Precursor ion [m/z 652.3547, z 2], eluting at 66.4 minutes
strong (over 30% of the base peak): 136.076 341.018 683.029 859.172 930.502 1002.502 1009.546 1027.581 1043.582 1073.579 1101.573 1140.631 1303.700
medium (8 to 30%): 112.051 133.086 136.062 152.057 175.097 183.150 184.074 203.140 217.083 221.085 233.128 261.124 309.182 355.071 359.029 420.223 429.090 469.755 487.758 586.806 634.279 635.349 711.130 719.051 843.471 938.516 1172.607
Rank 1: YPLSERQQVAL, firm, 99%
Mods: none | Error: +1.3 ppm | Matched intensity: 49% | Cleavages seen: 7 of 10 | Protein: Ankyrin repeat domain-containing protein 11 (ANKRD11, Q6UB99) | Taxon: Homo sapiens | Precursor neutral mass: 1302.695 Da | Order not fixed by the main ion series: E5-Q8
Fragment annotation: y2 at 203.14, y7 at 843.47, y8 at 930.50, y9 at 1043.58, y10 at 1140.63, b2 at 261.12, b8 at 1002.50, b9 at 1101.57, b10 at 1172.61, b10²⁺ at 586.81, a2 at 233.13, a9 at 1073.58, prec at 1303.70, immonium Y at 136.08

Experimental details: The biological source of the sample is Homo sapiens. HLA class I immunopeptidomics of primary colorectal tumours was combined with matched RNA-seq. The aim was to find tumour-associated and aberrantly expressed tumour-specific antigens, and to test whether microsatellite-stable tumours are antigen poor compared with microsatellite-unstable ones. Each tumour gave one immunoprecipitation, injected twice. Conditions of this sample: material: primary tumor tissue (rectum); clinical group: rectum adenocarcinoma; extract: HLA class I peptides (W6/32 immunoprecipitation). The peptides were measured without protease digestion. MS used: Orbitrap Ascend.